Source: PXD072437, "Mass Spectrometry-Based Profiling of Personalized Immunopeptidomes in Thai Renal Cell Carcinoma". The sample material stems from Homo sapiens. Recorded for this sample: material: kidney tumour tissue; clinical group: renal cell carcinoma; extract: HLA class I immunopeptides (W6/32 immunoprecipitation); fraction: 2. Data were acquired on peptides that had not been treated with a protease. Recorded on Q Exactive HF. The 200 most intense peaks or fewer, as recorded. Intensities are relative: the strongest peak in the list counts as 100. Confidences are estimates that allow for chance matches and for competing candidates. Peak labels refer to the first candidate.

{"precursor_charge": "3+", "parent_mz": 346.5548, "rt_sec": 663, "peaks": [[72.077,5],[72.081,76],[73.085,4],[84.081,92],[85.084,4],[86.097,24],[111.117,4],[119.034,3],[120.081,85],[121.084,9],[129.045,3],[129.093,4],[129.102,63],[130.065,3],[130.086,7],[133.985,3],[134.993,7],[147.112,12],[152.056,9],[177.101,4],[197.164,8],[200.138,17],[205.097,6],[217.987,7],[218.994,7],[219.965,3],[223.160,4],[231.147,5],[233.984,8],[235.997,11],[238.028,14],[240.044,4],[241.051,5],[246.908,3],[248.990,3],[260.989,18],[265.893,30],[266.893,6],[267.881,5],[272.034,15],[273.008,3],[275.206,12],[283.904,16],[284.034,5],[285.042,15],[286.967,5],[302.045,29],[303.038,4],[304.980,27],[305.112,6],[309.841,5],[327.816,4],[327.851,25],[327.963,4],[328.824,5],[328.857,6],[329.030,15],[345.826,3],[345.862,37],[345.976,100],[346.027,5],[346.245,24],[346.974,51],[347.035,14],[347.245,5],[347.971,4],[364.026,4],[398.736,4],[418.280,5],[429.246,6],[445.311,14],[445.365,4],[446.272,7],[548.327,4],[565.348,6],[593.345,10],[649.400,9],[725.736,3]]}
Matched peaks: 84.081 (immonium K-NH3) | 120.081 (immonium F) | 72.081 (immonium V) | 129.102 (y1-H2O) | 86.097 (immonium L/I) | 445.311 (y4) | 147.112 (y1) | 275.206 (y2) | 593.345 (b5) | 649.400 (y6) | 121.084 (immonium F isotope) | 446.272 (b4) | 130.086 (y1-NH3) | 565.348 (a5) | 429.246 (b4-NH3) | 418.280 (a4) | 223.160 (y4(2+)) | 398.736 (y7(2+)) | 73.085 (immonium V isotope) | 85.084 (immonium K-NH3 isotope)
Leading candidate: KIFGFVAKK [confident, 99%]
PTMs: none; Formula: C52H84N12O10; Calculated mass: 1036.6433 Da; Backbone bonds with an ion: 6 of 8; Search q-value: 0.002; Protein match: Tensin-2 (TNS2, Q63HR2); Position in protein: 1364-1372; Organism: Homo sapiens